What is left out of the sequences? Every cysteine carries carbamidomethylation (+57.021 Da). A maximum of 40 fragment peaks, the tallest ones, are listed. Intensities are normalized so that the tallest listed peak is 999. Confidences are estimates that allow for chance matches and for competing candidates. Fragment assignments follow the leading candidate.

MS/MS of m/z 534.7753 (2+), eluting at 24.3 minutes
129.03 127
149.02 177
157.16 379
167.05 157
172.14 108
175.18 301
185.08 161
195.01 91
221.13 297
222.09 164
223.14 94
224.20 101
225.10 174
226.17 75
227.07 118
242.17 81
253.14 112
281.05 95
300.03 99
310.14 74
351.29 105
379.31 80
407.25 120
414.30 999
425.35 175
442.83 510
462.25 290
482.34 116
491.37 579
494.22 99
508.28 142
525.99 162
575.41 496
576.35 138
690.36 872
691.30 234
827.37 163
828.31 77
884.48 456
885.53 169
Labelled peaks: 175.18 [y1 +R] | 462.25 [y4 +SSL] | 575.41 [y5 +I] | 690.36 [y6 +D] | 827.37 [y7 +H] | 414.30 [y7++] | 884.48 [y8 +G] | 442.83 [y8++] | 491.37 [y9++ +P] | 185.08 [b2 +SP] | 242.17 [b3 +G] | 379.31 [b4 +H] | 494.22 [b5 +D] | 167.05 [b2-H2O] | 224.20 [b3-H2O] | 225.10 [b3-NH3] | 157.16 [a2] | 525.99 [p-H2O++] | 576.35 [y5 13C] | 691.30 [y6 13C] | 828.31 [y7 13C] | 885.53 [y8 13C]
Candidate peptides: {"SPGHDISSLR": 0.99}
Monoisotopic mass: 1067.5360 Da
Share of listed intensity explained: 74%
Cleavages seen: 7 of 9
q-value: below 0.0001

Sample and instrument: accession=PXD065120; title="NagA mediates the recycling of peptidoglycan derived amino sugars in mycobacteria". The analysed material came from Mycolicibacterium smegmatis. The sample: material: whole cells; medium: Middlebrook 7H9; time: mid-exponential phase (OD600 0.8); genotype: wild type. The protein sample was treated with trypsin for digestion. Recorded on Orbitrap Fusion. MS2 resolution: low (0.5 m/z tolerance).